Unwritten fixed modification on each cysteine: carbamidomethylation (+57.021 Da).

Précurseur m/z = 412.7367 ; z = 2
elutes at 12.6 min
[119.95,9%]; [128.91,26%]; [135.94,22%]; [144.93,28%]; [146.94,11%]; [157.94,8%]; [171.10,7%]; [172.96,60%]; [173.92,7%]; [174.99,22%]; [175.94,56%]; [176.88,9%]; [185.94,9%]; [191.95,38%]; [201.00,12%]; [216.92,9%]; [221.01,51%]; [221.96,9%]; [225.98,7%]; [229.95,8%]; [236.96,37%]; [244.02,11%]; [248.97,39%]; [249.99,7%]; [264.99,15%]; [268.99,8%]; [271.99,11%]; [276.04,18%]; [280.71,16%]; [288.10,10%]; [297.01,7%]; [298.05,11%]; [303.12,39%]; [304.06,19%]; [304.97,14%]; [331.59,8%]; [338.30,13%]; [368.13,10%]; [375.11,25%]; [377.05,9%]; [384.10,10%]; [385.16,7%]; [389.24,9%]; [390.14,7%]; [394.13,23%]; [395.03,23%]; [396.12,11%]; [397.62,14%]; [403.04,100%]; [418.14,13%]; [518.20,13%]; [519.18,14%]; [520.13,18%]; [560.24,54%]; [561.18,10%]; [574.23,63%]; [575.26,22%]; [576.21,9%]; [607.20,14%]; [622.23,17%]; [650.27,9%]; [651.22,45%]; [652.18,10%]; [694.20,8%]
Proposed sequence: YTGKVTR
Confidence in the match: 0.95
Runners-up: none found
Calculated monoisotopic mass: 823.4552 Da
Precursor mass error: +4.4 ppm
Cleavages seen: 5 of 6
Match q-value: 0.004
From protein: Polyribonucleotide nucleotidyltransferase (pnp, Q8X9M3)
Location: 625-631
Protein's organism: Escherichia coli
Measured neutral mass: 823.459 Da
Marked peaks:
560.24 y5
236.96 a2
375.11 y3
174.99 y1
276.04 y2
280.71 y5++
264.99 b2
561.18 y5 isotope
650.27 b6
157.94 y1-NH3
331.59 y6++

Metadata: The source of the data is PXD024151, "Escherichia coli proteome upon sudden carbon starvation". Species: Escherichia coli. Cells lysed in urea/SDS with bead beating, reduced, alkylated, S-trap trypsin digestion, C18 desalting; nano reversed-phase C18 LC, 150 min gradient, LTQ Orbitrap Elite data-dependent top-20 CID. Experimental condition: material: cells. Peptides were generated by digestion with trypsin. The fragmentation method was CID, and the measurements were made on LTQ Orbitrap Elite. Fragment tolerance: 0.5 m/z.